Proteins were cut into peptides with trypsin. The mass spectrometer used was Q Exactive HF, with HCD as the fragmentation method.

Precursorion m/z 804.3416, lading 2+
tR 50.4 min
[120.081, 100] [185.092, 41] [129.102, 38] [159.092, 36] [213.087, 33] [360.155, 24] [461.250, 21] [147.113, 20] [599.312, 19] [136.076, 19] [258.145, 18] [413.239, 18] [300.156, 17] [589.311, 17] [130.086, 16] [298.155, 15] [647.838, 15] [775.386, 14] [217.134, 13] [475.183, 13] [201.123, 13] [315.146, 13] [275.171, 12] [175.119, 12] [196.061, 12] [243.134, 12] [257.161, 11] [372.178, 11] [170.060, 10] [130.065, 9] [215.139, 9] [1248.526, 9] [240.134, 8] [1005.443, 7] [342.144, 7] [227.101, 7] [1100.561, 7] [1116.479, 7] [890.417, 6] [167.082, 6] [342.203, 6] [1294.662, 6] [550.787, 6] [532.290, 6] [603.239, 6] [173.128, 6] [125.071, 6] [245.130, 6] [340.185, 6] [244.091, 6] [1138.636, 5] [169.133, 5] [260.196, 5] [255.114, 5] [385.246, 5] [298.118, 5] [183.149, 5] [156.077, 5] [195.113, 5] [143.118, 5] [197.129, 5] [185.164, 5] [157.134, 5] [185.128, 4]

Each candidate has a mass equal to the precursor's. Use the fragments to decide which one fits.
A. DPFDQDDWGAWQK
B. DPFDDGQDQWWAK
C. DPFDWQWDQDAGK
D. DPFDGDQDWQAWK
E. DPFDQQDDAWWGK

(A)

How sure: confident, 99%
Ions assigned: 120.081 F immonium | 129.102 y1-H2O+ | 130.086 y1-NH3+ | 147.113 y1+ | 159.092 W immonium | 185.092 a2+ | 213.087 b2+ | 217.134 internal PF-CO | 244.091 internal DQ | 245.130 internal PF | 257.161 y2-H2O+ | 258.145 y2-NH3+ | 275.171 y2+ | 315.146 internal WQ | 342.144 b3-H2O+ | 360.155 b3+ | 461.250 y3+ | 475.183 b4+ | 532.290 y4+ | 589.311 y5+ | 603.239 b5+ | 775.386 y6+ | 890.417 y7+ | 1005.443 y8+ | 1116.479 y9-NH3+ | 1248.526 y10+